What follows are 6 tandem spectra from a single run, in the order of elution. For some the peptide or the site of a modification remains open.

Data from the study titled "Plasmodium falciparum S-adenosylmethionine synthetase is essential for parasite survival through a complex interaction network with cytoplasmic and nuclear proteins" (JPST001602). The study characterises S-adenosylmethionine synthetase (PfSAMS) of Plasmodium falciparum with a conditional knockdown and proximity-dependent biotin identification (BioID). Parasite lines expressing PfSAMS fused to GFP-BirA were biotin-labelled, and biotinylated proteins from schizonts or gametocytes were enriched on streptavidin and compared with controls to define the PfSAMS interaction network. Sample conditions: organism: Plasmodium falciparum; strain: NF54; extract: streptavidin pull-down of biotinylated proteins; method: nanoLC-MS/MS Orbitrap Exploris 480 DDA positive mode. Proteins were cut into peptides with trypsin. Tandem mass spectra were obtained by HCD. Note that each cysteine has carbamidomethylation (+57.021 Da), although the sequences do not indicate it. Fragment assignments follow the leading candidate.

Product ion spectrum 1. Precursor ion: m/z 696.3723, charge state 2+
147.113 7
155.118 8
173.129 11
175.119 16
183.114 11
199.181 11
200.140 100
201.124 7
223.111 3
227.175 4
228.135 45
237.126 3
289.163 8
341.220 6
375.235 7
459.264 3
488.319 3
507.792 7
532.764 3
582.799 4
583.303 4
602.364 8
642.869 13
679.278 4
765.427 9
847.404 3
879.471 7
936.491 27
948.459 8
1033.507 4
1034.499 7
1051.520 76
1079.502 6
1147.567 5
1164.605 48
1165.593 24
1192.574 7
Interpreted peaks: 173.129: internal LS-CO, 175.119: y1, 183.114: internal LS-H2O, 199.181: internal II-CO, 200.140: a2, 201.124: internal LS, 227.175: internal II, 228.135: b2, 341.220: b3, 375.235: y3, 488.319: y4, 582.799: y10(2+), 583.303: y10(2+) iso1, 602.364: y5, 765.427: y6, 879.471: y7, 936.491: y8, 1033.507: y9-H2O, 1034.499: y9-NH3, 1051.520: y9, 1147.567: y10-NH3, 1164.605: y10
ID: NIIN[+0.9840]GNYNLSLR
Chance of being right: 0.90
Alternatives: none in contention
Modifications: deamidation on N4
Elemental formula: C60H98N18O20
Monoisotopic mass: 1390.7205 Da

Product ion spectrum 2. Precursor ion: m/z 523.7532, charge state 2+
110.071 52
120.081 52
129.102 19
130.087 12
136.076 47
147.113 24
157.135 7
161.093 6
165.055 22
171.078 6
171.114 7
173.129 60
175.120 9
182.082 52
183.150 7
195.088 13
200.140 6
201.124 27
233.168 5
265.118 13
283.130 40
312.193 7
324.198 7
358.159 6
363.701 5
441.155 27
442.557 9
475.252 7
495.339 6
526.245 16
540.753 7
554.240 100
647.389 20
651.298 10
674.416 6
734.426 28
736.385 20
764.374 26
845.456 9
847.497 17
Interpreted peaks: 110.071: imm H, 136.076: imm Y, 182.082: y1, 195.088: b2, 265.118: y2-H2O, 283.130: y2, 312.193: internal PLT, 441.155: b4, 475.252: y4-H2O, 526.245: a5, 554.240: b5, 651.298: b6, 736.385: a7, 764.374: b7
ID: HGMDLPLTY
Chance of being right: 0.99
Alternatives: none in contention
Modifications: none
Elemental formula: C47H71N11O14S
Monoisotopic mass: 1045.4903 Da
Termini: one end was not made by the enzyme

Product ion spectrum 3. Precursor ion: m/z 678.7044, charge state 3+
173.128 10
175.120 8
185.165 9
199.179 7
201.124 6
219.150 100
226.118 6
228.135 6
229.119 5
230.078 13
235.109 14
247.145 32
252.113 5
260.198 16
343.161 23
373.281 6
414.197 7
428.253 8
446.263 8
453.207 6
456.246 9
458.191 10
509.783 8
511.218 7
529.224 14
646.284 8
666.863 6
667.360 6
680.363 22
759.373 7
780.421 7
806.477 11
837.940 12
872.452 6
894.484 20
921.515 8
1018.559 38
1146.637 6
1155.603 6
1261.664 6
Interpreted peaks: 201.124: internal ID-CO, 219.150: a2, 228.135: internal NL, 229.119: internal ID, 230.078: internal DN, 247.145: b2, 260.198: y2, 343.161: internal IDN, 373.281: y3, 414.197: internal DNLA, 428.253: internal LADK, 456.246: internal IDNL, 509.783: y9(2+), 646.284: internal PN[+0.9840]GNYV, 666.863: y12(2+), 667.360: y12(2+) iso1, 780.421: y14(2+), 806.477: y7, 837.940: y15(2+), 894.484: y16(2+), 921.515: y8, 1018.559: y9
ID: FVIDNLADKPN[+0.9840]GNYVILK
Chance of being right: 0.98
Alternatives: none in contention
Modifications: deamidation on N11
Elemental formula: C94H148N22O28
Monoisotopic mass: 2033.0833 Da

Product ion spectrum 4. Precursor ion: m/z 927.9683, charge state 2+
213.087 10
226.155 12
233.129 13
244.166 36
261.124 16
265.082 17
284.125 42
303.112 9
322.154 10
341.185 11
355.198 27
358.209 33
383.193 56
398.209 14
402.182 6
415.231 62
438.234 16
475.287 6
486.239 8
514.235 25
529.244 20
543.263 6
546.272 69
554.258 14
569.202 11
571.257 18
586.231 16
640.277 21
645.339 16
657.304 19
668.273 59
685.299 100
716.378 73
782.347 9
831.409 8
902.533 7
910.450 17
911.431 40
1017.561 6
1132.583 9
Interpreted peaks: 322.154: a2, 475.287: y5, 902.533: y10, 1017.561: y11, 1132.583: y12
ID: WYPYIDN[+0.9840]GGTVIGLTGK
Chance of being right: 0.65
Alternatives: none of these (confidence 0.35)

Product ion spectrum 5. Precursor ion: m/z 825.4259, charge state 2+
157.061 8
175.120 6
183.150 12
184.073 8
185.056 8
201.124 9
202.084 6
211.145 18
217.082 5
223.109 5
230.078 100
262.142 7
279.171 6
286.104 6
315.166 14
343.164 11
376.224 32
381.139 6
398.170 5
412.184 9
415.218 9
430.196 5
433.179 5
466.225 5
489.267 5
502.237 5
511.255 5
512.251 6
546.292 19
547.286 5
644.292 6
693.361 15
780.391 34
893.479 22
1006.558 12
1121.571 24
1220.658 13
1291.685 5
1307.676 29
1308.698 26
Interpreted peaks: 201.124: internal IS, 202.084: a2, 230.078: b2, 262.142: y2, 315.166: a3, 343.164: b3, 412.184: b4-H2O, 415.218: internal ISVD, 430.196: b4, 489.267: y4, 511.255: b5-H2O, 546.292: y5, 644.292: b6, 693.361: y6, 780.391: y7, 893.479: y8, 1006.558: y9, 1220.658: y11, 1307.676: y12
ID: N[+0.9840]NISVDIISFGNIDK
Chance of being right: 0.55
Alternatives: NN[+0.9840]ISVDIISFGNIDK (confidence 0.40)

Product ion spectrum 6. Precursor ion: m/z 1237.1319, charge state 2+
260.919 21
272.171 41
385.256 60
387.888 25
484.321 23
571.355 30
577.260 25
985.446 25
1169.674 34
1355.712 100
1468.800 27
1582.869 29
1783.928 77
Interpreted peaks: 272.171: y2, 385.256: y3, 484.321: y4, 571.355: y5, 577.260: b5, 1355.712: y12, 1468.800: y13, 1783.928: y16
ID: SINDFISNNLGEDQEILSVIPR
Chance of being right: 0.90
Alternatives: none in contention
Modifications: none
Elemental formula: C107H173N29O38
Monoisotopic mass: 2472.2496 Da
Termini: one end was not made by the enzyme